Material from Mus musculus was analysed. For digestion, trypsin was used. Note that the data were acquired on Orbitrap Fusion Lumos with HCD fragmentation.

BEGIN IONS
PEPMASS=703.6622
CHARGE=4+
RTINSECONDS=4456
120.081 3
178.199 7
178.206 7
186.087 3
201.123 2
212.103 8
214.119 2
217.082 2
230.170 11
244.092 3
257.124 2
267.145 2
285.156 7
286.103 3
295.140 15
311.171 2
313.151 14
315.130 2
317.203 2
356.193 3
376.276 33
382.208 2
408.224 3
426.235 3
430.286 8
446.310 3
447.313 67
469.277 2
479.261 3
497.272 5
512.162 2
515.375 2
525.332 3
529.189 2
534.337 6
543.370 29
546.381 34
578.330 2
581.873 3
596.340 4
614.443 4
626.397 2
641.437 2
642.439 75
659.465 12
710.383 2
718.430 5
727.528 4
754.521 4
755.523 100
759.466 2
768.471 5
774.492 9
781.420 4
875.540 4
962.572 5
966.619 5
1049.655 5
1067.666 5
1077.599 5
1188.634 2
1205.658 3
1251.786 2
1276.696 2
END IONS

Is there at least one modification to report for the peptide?
Yes, the peptide bears a TMT 6/10/11-plex tag on the N-terminus and a TMT 6/10/11-plex tag on K23.

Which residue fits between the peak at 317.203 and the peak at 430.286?
The residue mass of leucine or isoleucine (L/I) is 113.084, which matches the gap of 113.083.

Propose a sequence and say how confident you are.
- [+229.1629]-SLLVIPNTLAVNAAQDSTDLVAK[+229.1629] (99%)

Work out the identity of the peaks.
755.52 b5+, 642.44 b4+, 447.31 y2+, 546.38 y3+, 376.28 y1+, 543.37 b3+, 295.14 int PNT-H2O, 313.15 int PNT, 659.47 y4+, 230.17 intact tag, 774.49 y5+, 212.10 int PN, 430.29 b2+, 285.16 int AVN, 1077.60 y8+, 962.57 y7+, 1049.66 b8-H2O+, 497.27 int PNTLA, 966.62 b7+, 1067.67 b8+, 875.54 y6+, 727.53 a5+, 596.34 y21++++, 614.44 a4+, 426.24 int IPNT, 186.09 int NA, 1205.66 y9+, 244.09 int QD, 356.19 int AVNA, 1251.79 b10+, 515.38 a3+, 315.13 int AQD, 257.12 int NAA, 1188.63 y9-NH3+, 1276.70 y10+, 317.20 b1+, 214.12 int VN, 217.08 int TD